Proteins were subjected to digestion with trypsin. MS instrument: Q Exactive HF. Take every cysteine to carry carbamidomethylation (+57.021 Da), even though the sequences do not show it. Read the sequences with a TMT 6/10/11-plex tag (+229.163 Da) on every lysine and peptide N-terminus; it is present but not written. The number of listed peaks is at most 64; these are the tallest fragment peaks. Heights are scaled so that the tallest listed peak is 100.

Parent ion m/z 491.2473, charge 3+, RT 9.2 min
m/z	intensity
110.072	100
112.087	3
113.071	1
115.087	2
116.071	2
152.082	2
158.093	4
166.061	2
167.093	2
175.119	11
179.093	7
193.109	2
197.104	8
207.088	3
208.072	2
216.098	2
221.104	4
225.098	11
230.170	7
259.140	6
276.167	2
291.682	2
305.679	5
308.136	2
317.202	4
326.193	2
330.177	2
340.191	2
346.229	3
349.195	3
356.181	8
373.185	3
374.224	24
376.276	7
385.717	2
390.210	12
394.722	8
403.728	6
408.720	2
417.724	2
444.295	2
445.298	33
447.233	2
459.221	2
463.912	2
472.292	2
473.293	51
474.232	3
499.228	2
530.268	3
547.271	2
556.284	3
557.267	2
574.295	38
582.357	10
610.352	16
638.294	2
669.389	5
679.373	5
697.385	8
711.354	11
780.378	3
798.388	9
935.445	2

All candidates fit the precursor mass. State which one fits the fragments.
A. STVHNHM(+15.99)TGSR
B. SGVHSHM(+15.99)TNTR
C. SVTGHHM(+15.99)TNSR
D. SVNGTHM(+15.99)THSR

Option B, SGVHSHM(+15.99)TNTR. The number of matched b and y ions is 2 for A, 12 for B, 2 for C and 2 for D.

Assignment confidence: 0.99
Marked peaks: 110.072 H immonium, 473.293 b(3), 574.295 y(5)-64, 445.298 a(3), 374.224 b(2), 610.352 b(4), 390.210 y(3), 175.119 y(1), 711.354 y(6)-64, 225.098 HS internal, 582.357 a(4), 798.388 y(7)-64, 697.385 b(5), 197.104 HS-28 internal, 230.170 tag ion, 259.140 y(2)-17, 679.373 b(5)-18, 305.679 b(4)^2, 669.389 a(5), 158.093 y(1)-17, 317.202 b(1), 207.088 HS-18 internal, 349.195 b(5)^2, 474.232 y(4)-17, 112.087 R-17 immonium, 346.229 a(2), 373.185 y(3)-17, 340.191 b(5)-18^2, 276.167 y(2), 638.294 y(5), 216.098 TN internal, 935.445 y(8)-64, 408.720 b(6)-18^2, 417.724 b(6)^2